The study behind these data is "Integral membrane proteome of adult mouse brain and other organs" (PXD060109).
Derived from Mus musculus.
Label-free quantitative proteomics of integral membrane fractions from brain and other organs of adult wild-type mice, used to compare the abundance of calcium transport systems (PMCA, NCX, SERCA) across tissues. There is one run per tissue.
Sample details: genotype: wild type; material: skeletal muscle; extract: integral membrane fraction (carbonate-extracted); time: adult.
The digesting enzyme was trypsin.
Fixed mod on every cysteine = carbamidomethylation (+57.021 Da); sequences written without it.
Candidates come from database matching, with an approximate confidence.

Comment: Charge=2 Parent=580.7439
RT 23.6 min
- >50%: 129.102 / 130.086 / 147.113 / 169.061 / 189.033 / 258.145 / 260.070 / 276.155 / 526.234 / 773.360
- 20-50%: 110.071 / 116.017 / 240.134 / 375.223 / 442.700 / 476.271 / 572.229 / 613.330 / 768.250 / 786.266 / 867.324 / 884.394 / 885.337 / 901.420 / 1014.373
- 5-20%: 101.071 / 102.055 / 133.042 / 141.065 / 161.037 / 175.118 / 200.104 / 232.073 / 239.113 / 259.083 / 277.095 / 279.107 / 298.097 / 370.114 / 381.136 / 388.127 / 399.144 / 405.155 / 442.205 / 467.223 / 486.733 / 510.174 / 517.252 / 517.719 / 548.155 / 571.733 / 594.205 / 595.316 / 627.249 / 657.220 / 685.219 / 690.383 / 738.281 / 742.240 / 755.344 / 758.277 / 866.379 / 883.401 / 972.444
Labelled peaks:
- 147.113: y(1)
- 276.155: y(2)
- 375.223: y(3)
- 476.271: y(4)
- 613.330: y(5)
- 773.360: y(6)
- 901.420: y(7)
- 972.444: y(8)
- 486.733: y(8)++
- 189.033: b(1)
- 260.070: b(2)
- 388.127: b(3)
- 548.155: b(4)
- 685.219: b(5)
- 786.266: b(6)
- 885.337: b(7)
- 1014.373: b(8)
- 129.102: y(1)-H2O
- 130.086: y(1)-NH3
- 258.145: y(2)-H2O
- 595.316: y(5)-H2O
- 755.344: y(6)-H2O
- 883.401: y(7)-H2O
- 884.394: y(7)-NH3
- 442.205: y(7)-H2O++
- 442.700: y(7)-NH3++
- 370.114: b(3)-H2O
- 768.250: b(6)-H2O
- 867.324: b(7)-H2O
- 161.037: a(1)
- 232.073: a(2)
- 657.220: a(5)
- 571.733: precursor-H2O++
- 572.229: precursor-NH3++
- 200.104: int AQ
- 239.113: int HT
- 298.097: int CH
- 381.136: int CHT-H2O
- 399.144: int CHT
- 467.223: int HTVE
- 101.071: immonium Q
- 102.055: immonium E
- 110.071: immonium H
- 133.042: immonium C(cam)
Suggested sequence: [Formyl]-CAQCHTVEK (90%)
Modified residues: formylation on the N-terminus
Elemental formula: C45H73N15O17S2
Monoisotopic mass: 1159.4750 Da
Bond coverage: 8 of 8
Stretches of unproven order: none